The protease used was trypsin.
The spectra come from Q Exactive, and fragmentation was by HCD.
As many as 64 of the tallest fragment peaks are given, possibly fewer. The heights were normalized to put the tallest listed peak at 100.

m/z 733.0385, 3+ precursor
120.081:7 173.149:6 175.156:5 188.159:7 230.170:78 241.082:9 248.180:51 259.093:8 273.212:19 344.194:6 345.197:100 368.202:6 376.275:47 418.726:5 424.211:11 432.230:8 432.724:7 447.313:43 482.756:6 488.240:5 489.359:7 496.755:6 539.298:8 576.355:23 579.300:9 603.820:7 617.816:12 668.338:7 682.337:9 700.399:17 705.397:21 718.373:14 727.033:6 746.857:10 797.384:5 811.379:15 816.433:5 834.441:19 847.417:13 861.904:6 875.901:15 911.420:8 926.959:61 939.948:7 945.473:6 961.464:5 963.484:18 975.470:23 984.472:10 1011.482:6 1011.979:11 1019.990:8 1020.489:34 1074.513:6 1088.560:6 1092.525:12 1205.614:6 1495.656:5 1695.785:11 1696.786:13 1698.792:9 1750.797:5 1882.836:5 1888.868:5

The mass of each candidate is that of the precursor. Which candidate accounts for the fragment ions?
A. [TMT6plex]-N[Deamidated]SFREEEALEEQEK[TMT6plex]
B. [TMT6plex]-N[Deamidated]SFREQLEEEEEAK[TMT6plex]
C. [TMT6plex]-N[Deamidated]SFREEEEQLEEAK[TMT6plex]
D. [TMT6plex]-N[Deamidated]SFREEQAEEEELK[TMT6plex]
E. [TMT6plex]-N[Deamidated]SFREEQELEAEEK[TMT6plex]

Option: B; peptide: [TMT6plex]-N[Deamidated]SFREQLEEEEEAK[TMT6plex]. Matched b and y ions per candidate: 8 for A, 22 for B, 15 for C, 9 for D and 12 for E.

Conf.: 0.99
Peak identities: y1 +K[TMT6plex] (376.28), y2 +A (447.31), y3 +E (576.36), y4 +E (705.40), y5 +E (834.44), y6 +E (963.48), y7 +E (1092.53), y8 +L (1205.61), y13++ (926.96), b1 +[TMT6plex]-N[Deamidated] (345.20), b2 +S (432.23), b3 +F (579.30), b4++ +R (368.20), b5++ +E (432.72), b6++ +Q (496.76), b8++ +LE (617.82), b9++ +E (682.34), b10++ +E (746.86), b11++ +E (811.38), b12 +E (1750.80), b12++ (875.90), b13++ +A (911.42), y4-H2O++ (344.19), y5-H2O (816.43), y6-H2O (945.47), y7-H2O (1074.51), b4-NH3 (718.37), b5-NH3 (847.42), b5-NH3++ (424.21), b6-NH3 (975.47), b6-NH3++ (488.24), b7-NH3 (1088.56), parent-H2O+++ (727.03), int(EE-H2O) (241.08), int(EE) (259.09), imm. F (120.08), whole tag (230.17)